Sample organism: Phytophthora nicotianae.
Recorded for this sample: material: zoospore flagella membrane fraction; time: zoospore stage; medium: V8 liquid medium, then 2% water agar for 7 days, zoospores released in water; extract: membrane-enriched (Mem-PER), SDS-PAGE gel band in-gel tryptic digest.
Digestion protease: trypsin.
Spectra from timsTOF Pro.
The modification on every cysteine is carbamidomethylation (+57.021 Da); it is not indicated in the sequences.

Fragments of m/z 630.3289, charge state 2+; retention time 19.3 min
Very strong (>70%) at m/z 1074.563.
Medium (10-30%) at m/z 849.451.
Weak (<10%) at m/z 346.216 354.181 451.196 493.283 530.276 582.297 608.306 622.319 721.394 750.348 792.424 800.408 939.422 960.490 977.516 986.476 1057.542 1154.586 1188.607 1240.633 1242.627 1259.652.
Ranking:
* ANPQGALDFAQK | 0.99
Chemical formula: C55H86N16O18
Theoretical neutral mass: 1258.6306 Da
Share of listed intensity explained: 92%
Observed mass: 1258.643 Da
Residues the ladder does not order: A10-K12
Explained peaks:
y10	1074.563
y8	849.451
y10-NH3	1057.542
parent	1259.652
y6	721.394
y9	977.516
y7	792.424
y11	1188.607
y9-NH3	960.490
y5	608.306
b5-NH3	451.196
y4	493.283
int PQGA	354.181
y3	346.216
b8-NH3	750.348